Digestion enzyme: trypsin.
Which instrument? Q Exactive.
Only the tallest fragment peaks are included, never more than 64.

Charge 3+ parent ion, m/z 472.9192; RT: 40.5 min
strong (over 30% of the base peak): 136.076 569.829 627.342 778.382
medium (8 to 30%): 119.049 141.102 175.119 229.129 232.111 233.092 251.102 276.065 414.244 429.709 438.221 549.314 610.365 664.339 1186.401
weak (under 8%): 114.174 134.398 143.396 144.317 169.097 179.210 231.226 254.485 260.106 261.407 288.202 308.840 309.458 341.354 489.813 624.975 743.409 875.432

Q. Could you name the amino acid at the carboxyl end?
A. It is arginine (R).

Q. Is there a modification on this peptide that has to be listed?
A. Yes; carbamidomethylation on C3.

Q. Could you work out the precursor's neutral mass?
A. First m/z − 1.00728, then × 3: 1415.736 Da.

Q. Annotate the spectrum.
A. [(175.119, "y1 +R"), (414.244, "y4 +PAA"), (610.365, "y6 +PV"), (489.813, "y9(2+) +VIR"), (569.829, "y10(2+) +C[Carbamidomethyl]"), (627.342, "y11(2+) +D"), (229.129, "y2-NH3"), (251.102, "a2"), (141.102, "int(PA-CO)"), (169.097, "int(PA)"), (232.111, "int(C[Carbamidomethyl]V-CO)"), (260.106, "int(C[Carbamidomethyl]V)"), (276.065, "int(DC[Carbamidomethyl])"), (136.076, "imm(Y)")]

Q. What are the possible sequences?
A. YDC[Carbamidomethyl]VIRPVPAAR
Conf.: near certain

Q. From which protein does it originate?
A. Fetuin B (LOC115591718, A0A671VS13), residues 216 to 227.